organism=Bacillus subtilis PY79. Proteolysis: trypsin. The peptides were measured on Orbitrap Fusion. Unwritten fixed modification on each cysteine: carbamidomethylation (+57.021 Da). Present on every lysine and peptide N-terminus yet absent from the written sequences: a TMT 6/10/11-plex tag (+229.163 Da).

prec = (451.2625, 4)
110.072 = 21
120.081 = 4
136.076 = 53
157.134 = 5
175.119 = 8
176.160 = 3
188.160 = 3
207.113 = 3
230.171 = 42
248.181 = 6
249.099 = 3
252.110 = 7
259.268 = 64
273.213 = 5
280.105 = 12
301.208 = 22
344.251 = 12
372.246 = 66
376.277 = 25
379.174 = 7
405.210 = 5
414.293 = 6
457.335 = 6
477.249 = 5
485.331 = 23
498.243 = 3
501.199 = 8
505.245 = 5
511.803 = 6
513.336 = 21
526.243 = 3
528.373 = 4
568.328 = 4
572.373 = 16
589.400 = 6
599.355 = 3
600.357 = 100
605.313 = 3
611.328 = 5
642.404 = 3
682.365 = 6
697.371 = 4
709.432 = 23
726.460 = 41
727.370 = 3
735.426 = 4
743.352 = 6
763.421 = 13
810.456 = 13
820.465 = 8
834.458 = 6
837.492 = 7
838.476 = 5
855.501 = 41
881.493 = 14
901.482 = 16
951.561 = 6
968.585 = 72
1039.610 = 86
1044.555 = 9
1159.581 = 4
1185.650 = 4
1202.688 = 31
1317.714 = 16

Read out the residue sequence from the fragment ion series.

The precursor ion (m/z 451.2625, charge 4+) has a neutral mass of 1801.021 Da.

Stepping through the y ions from the C-terminus, beginning from water plus a proton (19.018):
y1 376.277: +357.259 = K(+229.16)
y3 589.400: +213.123 = a gap that fits G + R, or N + V (order open)
y4 726.460: +137.060 = H
y5 855.501: +129.041 = E
y6 968.585: +113.084 = L/I
y8 1202.688: +234.103 = a gap that fits A + Y, or F + S, or H + P (order open)
y9 1317.714: +115.026 = D
The whole peptide (MH+) lies 484.31 above the last y ion, matching a gap that fits R + V, after taking off the terminal +229.16 (order open)

b ladder (N-terminus first), start = proton (1.007):
b1 301.208: +300.201 = A with the terminal +229.16
b2 372.246: +71.038 = A
b3 485.331: +113.085 = L/I
b4 600.357: +115.026 = D
b5 763.421: +163.064 = Y
b6 834.458: +71.037 = A

From these steps alone: AALDYALEH[213.123]K. L is written for L/I.

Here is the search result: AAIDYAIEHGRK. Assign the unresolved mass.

213.123 Da is GR, whose residues add up to 213.123.
Peptide mass: 1801.025 Da (calculated).

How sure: very strong, 99%
Marked peaks: 110.072 -> Imm-H, 136.076 -> Imm-Y, 230.171 -> tag ion, 273.213 -> a1, 301.208 -> b1, 344.251 -> a2, 372.246 -> b2, 376.277 -> y1, 457.335 -> a3, 485.331 -> b3, 511.803 -> y7-NH3++, 572.373 -> y3-NH3, 589.400 -> y3, 600.357 -> b4, 709.432 -> y4-NH3, 726.460 -> y4, 735.426 -> a5, 763.421 -> b5, 834.458 -> b6, 837.492 -> y5-H2O, 838.476 -> y5-NH3, 855.501 -> y5, 951.561 -> y6-NH3, 968.585 -> y6, 1185.650 -> y8-NH3, 1202.688 -> y8, 1317.714 -> y9